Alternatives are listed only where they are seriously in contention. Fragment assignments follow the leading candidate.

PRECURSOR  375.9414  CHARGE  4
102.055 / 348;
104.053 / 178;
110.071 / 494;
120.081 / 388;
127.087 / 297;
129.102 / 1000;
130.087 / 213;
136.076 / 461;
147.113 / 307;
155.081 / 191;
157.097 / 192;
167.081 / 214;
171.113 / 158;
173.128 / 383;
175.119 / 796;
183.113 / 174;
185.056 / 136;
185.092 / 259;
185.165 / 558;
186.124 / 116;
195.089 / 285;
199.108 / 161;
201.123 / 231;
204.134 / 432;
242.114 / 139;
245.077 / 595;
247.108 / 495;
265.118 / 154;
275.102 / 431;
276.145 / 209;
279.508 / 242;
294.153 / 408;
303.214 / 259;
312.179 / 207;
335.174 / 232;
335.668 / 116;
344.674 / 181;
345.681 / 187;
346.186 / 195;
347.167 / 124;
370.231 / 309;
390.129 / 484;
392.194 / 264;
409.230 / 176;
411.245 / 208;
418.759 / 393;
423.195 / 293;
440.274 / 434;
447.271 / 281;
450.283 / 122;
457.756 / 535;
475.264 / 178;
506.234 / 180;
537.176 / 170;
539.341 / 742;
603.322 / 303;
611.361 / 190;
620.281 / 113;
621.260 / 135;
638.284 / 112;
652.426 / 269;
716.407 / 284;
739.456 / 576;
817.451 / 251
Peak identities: y(1)+ (147.113) | y(2)+ (303.214) | y(3)+ (440.274) | y(4)+ (539.341) | y(5)+ (652.426) | y(6)+ (739.456) | y(6)++ (370.231) | y(7)++ (418.759) | y(7)+++ (279.508) | y(8)++ (447.271) | b(4)+ (537.176) | y(1)-H2O+ (129.102) | y(1)-NH3+ (130.087) | b(2)-H2O+ (275.102) | b(3)-H2O+ (390.129) | a(1)+ (102.055) | a(2)+ (265.118) | int. GPS (242.114) | Imm-H (110.071) | Imm-Y (136.076)
Hits:
1. EYDEAGPSIVHRK - 0.99
Modified residues: none
Theoretical neutral mass: 1499.7369 Da
Error: -0.2 ppm
Explained intensity: 40%
Backbone bonds with an ion: 9 of 12
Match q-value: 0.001
Neutral mass: 1499.736 Da

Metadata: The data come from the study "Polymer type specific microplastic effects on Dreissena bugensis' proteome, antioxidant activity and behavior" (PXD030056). The sample originates from Dreissena rostriformis bugensis. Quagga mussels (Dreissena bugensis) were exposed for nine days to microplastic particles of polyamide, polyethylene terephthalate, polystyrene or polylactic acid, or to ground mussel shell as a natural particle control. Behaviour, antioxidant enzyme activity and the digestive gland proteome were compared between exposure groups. Sample details: material: digestive gland. Proteins were digested with trypsin. Spectra were acquired on Q Exactive HF-X.